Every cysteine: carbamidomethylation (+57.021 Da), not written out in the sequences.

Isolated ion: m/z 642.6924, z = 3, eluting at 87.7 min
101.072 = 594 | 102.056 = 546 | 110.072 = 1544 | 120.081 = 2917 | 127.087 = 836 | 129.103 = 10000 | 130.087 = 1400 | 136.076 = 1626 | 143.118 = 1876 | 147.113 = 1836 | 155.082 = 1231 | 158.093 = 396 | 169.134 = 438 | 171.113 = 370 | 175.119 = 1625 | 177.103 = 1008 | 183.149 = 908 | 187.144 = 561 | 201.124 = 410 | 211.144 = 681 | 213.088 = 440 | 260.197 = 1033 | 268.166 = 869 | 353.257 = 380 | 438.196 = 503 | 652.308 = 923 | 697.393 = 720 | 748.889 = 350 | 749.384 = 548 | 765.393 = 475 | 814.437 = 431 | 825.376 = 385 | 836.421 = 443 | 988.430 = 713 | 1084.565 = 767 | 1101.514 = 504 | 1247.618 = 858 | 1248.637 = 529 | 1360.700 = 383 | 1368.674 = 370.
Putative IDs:
* AVKGPLLYCARPPQDLK (prob. 0.99)
PTMs: only the fixed ones | Precursor error: -0.2 ppm | Matched intensity: 55% | Observed mass: 1925.055 Da | Residues the ladder does not order: A1-V2, G4-L6, C9-R11, P12-D15
Peaks accounted for:
  101.072 imm Q
  129.103 y(1)-18
  130.087 y(1)-17
  136.076 imm Y
  143.118 a(2)
  147.113 y(1)
  171.113 b(2)
  260.197 y(2)
  268.166 internal GPL
  438.196 internal PPQD
  697.393 y(6)
  814.437 y(14)^2
  1084.565 y(9)
  1247.618 y(10)
  1360.700 y(11)

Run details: Source organism: Homo sapiens. Recorded for this sample: material: peripheral blood mononuclear cells; treatment: inflammatory stimulation; extract: cytoplasmic protein fraction; method: Q Exactive, shotgun LC-MS/MS. Digestion enzyme: trypsin. The experiment used HCD for fragmentation.